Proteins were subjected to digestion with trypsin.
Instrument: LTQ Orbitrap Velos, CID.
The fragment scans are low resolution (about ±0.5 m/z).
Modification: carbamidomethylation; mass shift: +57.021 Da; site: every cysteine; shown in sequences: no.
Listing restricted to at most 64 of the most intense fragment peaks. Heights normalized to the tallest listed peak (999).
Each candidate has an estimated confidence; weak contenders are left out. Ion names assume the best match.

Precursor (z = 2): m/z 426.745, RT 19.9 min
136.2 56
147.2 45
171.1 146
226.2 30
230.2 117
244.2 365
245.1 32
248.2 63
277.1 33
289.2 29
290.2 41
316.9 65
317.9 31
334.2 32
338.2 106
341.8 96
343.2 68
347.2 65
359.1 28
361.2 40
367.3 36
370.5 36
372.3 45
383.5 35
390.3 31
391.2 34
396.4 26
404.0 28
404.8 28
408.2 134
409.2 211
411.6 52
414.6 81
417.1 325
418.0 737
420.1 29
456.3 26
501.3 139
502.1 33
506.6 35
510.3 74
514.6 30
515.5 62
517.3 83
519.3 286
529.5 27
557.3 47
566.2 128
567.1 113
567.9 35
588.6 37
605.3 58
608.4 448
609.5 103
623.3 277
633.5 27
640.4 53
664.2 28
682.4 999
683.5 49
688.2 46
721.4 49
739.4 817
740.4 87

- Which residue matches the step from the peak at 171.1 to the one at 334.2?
  A gap of 163.1 fits tyrosine (Y), residue mass 163.1.

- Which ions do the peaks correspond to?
  - y(1), 147.2
- y(2), 248.2
- y(3), 347.2
- y(5), 519.3
- y(6), 682.4
- y(6)++, 341.8
- y(7), 739.4
- b(2), 171.1
- b(3), 334.2
- b(6), 605.3
- y(2)-H2O, 230.2
- y(5)-H2O, 501.3
- y(7)-H2O, 721.4
- precursor-H2O++, 418.0
- immonium Y, 136.2
- y(5)-H2O isotope, 502.1
- y(6) isotope, 683.5
- y(7) isotope, 740.4

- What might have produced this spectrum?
  IGYTAVTK
Confidence: very strong

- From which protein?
  Peptidase A1 domain-containing protein (BN1723_016169, A0A0G4N9U1), residues 337 to 344 (shared; other genes: 2).

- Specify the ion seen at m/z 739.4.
  Peak m/z 739.4 -> y(7): the last 7 residues (GYTAVTK), charge 1+.

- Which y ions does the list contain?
  y1, y2, y3, y5, y6 and y7.

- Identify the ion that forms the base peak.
  For m/z 682.4, the assignment is y(6): the last 6 residues (YTAVTK), charge 1+.